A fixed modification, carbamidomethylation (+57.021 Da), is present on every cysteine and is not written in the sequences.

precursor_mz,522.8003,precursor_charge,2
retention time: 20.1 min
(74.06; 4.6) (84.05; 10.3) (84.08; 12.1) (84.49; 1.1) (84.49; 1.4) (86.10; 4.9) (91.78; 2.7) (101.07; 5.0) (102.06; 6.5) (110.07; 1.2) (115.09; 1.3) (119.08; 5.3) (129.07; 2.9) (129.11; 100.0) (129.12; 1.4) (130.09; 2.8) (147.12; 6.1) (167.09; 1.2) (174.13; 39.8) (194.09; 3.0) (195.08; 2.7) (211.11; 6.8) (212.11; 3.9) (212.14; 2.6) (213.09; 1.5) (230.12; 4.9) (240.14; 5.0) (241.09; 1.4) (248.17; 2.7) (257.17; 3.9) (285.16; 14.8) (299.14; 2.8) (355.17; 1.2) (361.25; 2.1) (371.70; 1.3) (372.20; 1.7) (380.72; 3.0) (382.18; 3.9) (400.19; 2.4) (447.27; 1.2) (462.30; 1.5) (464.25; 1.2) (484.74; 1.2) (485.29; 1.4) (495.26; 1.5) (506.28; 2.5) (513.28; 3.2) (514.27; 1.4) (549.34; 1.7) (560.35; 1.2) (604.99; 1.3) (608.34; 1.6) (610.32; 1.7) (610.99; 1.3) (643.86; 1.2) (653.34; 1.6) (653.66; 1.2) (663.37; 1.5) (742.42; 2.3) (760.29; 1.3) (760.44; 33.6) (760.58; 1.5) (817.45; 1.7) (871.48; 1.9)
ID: QRSLEKQR [75%]
Labelled peaks: 760.44: y6, 285.16: b2, 86.10: immonium L/I, 380.72: y6^2+, 742.42: b6, 372.20: b3, 485.29: b4, 355.17: b3-NH3

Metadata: Species of origin: Mus musculus. Sample details: material: retina; genotype: wild type; health: healthy; time: postnatal day 38; setting: dark rearing to postnatal day 28, then cyclic light rearing for 9 days; sex: male. Cleavage enzyme: trypsin. Mass spectrometer Q Exactive, fragmentation HCD.